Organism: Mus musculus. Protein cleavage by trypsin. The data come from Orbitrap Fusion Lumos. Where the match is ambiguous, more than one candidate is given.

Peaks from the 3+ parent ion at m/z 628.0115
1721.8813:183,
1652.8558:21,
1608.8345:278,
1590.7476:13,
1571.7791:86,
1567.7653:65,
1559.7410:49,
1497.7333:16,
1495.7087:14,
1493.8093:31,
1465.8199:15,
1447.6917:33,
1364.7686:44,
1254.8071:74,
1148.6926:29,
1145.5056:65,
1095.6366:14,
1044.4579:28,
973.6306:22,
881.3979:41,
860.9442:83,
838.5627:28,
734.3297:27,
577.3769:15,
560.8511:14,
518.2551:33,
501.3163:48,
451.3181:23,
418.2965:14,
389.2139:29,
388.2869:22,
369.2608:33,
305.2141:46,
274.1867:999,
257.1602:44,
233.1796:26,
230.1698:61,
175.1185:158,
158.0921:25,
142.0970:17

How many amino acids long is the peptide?
A total of 10 residues.

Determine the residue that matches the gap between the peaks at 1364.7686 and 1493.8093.
Delta = 129.0407; match: glutamate (E) (residue mass 129.0426).

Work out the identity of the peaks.
y1 175.1185
y2 274.1867
y3 389.2139
y4 518.2551
y6 734.3297
y7 881.3979
y8 1044.4579
y9 1145.5056
b1++ 369.2608
b2 838.5627
b3++ 501.3163
b4 1148.6926
b6 1364.7686
b7 1493.8093
b8 1608.8345
y1-NH3 158.0921
y2-NH3 257.1602
a3 973.6306
a7 1465.8199
whole tag 305.2141

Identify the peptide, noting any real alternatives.
[+304.2071]-K[+304.2071]TYFSEEDVR [high, 99%]

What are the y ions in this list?
y1, y2, y3, y4, y6, y7, y8 and y9.

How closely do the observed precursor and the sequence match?
Calc. m/z 628.0116, error -0.1 ppm.

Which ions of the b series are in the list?
b1, b2, b3, b4, b6, b7 and b8.

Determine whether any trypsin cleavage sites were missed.
The number of missed sites is 1: after K1.